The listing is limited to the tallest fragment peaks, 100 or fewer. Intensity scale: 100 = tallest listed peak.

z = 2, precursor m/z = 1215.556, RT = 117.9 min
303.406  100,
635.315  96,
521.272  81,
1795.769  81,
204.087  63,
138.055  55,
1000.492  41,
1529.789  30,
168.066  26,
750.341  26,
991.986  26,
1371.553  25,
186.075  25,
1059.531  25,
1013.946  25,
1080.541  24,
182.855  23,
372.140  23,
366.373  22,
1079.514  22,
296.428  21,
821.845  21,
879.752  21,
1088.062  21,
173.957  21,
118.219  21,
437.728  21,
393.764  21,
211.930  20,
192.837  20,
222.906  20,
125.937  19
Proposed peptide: unidentified

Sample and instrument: Sample organism: Homo sapiens. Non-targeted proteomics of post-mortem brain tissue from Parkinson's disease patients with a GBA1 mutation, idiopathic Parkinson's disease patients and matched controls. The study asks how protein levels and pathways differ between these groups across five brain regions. Experimental condition: material: brain tissue; clinical group: idiopathic Parkinson's disease. The digestion used trypsin. Instrument: Q Exactive HF, HCD.